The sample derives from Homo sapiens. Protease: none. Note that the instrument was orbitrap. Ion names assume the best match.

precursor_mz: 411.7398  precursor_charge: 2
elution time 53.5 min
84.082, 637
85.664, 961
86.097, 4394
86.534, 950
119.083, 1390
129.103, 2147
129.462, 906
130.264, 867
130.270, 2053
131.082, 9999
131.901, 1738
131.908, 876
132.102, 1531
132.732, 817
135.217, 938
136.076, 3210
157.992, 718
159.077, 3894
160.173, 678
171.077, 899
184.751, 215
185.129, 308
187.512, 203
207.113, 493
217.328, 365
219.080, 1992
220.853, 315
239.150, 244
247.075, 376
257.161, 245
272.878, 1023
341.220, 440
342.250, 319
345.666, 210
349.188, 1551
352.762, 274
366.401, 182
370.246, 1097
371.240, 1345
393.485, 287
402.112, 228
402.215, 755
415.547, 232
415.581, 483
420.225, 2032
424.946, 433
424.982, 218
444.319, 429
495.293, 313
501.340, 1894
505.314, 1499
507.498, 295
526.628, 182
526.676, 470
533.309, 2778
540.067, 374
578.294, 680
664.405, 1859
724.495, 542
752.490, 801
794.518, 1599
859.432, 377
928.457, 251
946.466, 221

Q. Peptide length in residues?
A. Length: 8 residues.

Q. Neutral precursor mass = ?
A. By the relation M = (m/z − 1.00728) × 2, M is 821.465 Da.

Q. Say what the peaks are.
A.
* 131.082 = a2+
* 86.097 = Imm-L/I
* 159.077 = b2+
* 136.076 = Imm-Y
* 420.225 = internal AYGK
* 501.340 = y5+
* 664.405 = y6+
* 349.188 = internal YGK
* 132.102 = y1+
* 370.246 = internal GKAI
* 578.294 = b6+
* 84.082 = Imm-K-NH3
* 444.319 = y4+
* 257.161 = internal GKA

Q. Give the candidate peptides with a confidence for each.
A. SAYGKAIL
Reliability: 0.99
Other possibilities: -

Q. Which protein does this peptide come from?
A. Endothelial PAS domain-containing protein 1 (EPAS1, Q99814), residues 425 to 432.

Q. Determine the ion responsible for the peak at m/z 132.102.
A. m/z 132.102 is labelled y1+, which refers to the last residue (L), charge 1+.